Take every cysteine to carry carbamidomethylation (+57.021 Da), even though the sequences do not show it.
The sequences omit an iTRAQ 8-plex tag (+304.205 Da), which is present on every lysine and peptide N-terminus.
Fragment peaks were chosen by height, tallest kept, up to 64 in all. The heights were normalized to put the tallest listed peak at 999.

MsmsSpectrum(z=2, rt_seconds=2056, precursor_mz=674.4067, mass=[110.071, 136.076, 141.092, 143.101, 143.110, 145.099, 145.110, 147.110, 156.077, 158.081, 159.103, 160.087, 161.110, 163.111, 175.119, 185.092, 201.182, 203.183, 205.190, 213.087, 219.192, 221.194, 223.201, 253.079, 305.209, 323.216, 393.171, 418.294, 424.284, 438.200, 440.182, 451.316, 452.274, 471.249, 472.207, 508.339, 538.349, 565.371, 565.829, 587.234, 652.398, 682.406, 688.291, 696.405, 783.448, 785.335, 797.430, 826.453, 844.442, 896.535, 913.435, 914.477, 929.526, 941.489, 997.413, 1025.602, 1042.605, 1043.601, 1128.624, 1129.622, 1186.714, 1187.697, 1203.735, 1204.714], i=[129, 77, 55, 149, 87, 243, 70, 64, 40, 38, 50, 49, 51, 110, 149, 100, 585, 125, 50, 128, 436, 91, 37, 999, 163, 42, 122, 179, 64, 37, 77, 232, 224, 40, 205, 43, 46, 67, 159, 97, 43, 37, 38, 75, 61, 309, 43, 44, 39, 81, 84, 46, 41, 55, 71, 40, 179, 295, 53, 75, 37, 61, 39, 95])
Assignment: FLSSASK (0.90)
Modifications: only the fixed ones; Elemental formula: C47[13C]14H102N14[15N]2O17; Calculated mass: 1346.8019 Da; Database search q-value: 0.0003; Observed mass: 1346.799 Da; Residues the ladder does not order: S4-A5
Explained peaks: 451.316 (y1), 452.274 (b1), 896.535 (y6), 696.405 (y4), 565.371 (b2), 424.284 (a1), 783.448 (y5), 538.349 (y2), 652.398 (b3)

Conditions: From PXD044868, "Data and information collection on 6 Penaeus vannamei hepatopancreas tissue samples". organism=Penaeus vannamei. Conditions of this sample: material: hepatopancreas; treatment: white spot syndrome virus infection; time: 12 h post infection. Cleavage enzyme: trypsin. Source instrument: Q Exactive HF.